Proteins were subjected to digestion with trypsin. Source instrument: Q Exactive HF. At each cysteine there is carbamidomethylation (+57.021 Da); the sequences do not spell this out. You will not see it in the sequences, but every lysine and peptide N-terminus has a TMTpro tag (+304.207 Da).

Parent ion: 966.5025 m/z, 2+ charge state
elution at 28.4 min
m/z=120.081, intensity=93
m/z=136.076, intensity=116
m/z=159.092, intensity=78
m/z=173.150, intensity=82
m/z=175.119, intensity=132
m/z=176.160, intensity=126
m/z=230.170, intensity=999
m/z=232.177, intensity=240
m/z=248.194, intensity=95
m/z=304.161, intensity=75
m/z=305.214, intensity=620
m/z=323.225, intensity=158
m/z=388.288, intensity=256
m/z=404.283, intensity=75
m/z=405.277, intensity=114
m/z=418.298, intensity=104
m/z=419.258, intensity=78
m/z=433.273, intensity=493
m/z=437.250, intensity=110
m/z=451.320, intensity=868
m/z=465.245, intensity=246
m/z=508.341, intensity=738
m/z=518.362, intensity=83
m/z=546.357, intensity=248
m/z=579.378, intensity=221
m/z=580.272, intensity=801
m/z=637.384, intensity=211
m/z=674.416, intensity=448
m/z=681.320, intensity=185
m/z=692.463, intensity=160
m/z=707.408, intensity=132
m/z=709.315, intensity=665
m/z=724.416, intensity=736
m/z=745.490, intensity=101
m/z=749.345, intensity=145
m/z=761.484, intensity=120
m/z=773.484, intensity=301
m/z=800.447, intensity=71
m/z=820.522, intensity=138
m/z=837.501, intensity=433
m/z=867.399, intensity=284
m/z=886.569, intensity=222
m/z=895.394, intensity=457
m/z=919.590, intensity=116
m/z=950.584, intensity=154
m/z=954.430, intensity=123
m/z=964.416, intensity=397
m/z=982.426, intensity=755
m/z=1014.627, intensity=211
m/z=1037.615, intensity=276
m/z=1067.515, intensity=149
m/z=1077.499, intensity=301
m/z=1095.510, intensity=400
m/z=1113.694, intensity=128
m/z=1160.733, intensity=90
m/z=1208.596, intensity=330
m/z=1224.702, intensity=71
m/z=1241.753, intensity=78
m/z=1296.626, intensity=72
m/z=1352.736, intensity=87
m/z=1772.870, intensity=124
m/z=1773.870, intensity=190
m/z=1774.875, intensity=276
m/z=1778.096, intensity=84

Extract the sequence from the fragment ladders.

The precursor's neutral mass is 1930.990 Da, given m/z 966.5025 and charge 2+.

y fragments, read from the C-terminus, starting with one water and one proton (19.018):
y1 451.320: +432.302 = K(+304.21)
y2 508.341: +57.021 = G
y3 637.384: +129.043 = E
y4 724.416: +87.032 = S
y5 837.501: +113.085 = L/I
y6 950.584: +113.083 = L/I
y7 1037.615: +87.031 = S
y9 1352.736: +315.121 = tentatively E + W, order unknown
From the final y ion to the full peptide (MH+): 579.26 = tentatively C(+57.02) + D, after taking off the terminal +304.21, order unknown

From a start of one proton (1.007), the b ions read from the N-terminal end:
b1 465.245: +464.238 = C(+57.02) with the terminal +304.21
b2 580.272: +115.027 = D
b3 709.315: +129.043 = E
b4 895.394: +186.079 = W
b5 982.426: +87.032 = S
b6 1095.510: +113.084 = L/I
b7 1208.596: +113.086 = L/I

So the match is CDEWSIISEGK, and its mass works out to 1930.996 Da. The ladders do not distinguish L from I.

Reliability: 0.99
Peak labels: {"y1+": 451.320, "b2+": 580.272, "b5+": 982.426, "y2+": 508.341, "y4+": 724.416, "b3+": 709.315, "cleaved tag": 305.214, "b4+": 895.394, "y5+": 837.501, "b6+": 1095.510, "b5-H2O+": 964.416, "b7+": 1208.596, "b6-H2O+": 1077.499, "a4+": 867.399, "y7+": 1037.615, "b1+": 465.245, "y3+": 637.384, "a3+": 681.320, "y6+": 950.584, "a6+": 1067.515, "a5+": 954.430, "a1+": 437.250, "y9+": 1352.736, "y5++": 419.258, "imm W": 159.092}